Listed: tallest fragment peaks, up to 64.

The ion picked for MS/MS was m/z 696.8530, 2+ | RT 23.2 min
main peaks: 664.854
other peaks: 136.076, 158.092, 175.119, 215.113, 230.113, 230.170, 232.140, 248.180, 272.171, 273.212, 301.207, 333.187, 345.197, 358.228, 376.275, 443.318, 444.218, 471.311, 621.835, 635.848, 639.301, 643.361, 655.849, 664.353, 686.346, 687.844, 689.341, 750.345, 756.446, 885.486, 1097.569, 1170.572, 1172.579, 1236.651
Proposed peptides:
- [TMT6plex]-AGIGDIEM[Oxidation]EGR (confidence 99%)
PTMs: a TMT 6/10/11-plex tag on the N-terminus and oxidation on M8
Molecular formula: C54[13C]4H98N15[15N]O21S
Monoisotopic mass: 1391.6918 Da
Share of listed intensity explained: 84%
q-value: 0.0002
From protein: 4Fe-4S ferredoxin (DQK91_18085, A0A6P1ZBW3)
Protein positions: 31-41
Organism: Oceanidesulfovibrio marinus
Neutral mass: 1391.691 Da
Labelled peaks:
158.092	y(1)-17
175.119	y(1)
215.113	y(2)-17
230.170	whole tag
232.140	y(2)
273.212	a(1)
301.207	b(1)
358.228	b(2)
443.318	a(3)
444.218	y(4)-64
471.311	b(3)
643.361	b(5)
664.854	parent-64^2
686.346	y(6)-64
687.844	parent-18^2
750.345	y(6)
756.446	b(6)
885.486	b(7)
1097.569	b(9)-64

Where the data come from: Sample: Oceanidesulfovibrio marinus. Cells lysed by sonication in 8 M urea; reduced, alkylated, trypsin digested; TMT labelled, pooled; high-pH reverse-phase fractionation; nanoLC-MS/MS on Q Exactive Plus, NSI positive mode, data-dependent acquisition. Sample details: run type: fraction series; strain: CS1; material: cells. The protease used was trypsin. Peptides were fragmented with HCD and the spectra were recorded on Q Exactive Plus.